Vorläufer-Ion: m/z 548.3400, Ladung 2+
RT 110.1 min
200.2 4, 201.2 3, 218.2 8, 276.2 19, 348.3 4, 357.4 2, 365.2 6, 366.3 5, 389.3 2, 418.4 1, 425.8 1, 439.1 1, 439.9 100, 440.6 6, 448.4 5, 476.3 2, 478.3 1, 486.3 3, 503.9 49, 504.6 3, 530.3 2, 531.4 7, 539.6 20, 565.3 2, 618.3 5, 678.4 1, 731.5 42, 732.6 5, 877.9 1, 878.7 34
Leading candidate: (tmtpro)-LISLFQA, 50%; else (tmtpro)-IISLFQA, 50%
Mass alone cannot separate the I and L versions.
Peak identities under the best match:
- 200.2: y(2)-H2O+
- 218.2: y(2)+
- 348.3: y(3)-NH3+
- 365.2: y(3)+
- 418.4: b(1)+
- 478.3: y(4)+
- 531.4: b(2)+
- 539.6: precursor-H2O++
- 565.3: y(5)+
- 618.3: b(3)+
- 731.5: b(4)+
- 732.6: b(4)+ 13C
- 878.7: b(5)+

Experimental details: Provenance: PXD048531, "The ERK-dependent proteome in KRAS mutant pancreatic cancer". Sampled organism(s): Homo sapiens. Recorded for this sample: material: cultured cells; health: pancreatic ductal adenocarcinoma (KRAS mutant); extract: total peptides (global proteome); multiplexed conditions: SCH772984 1 uM vs vehicle (DMSO), 1 h and 24 h; fraction: 8. Digest: trypsin. Mass spectrometer: Orbitrap Fusion Lumos. Fragmentation method: CID. Fragment tolerance: 0.5 m/z.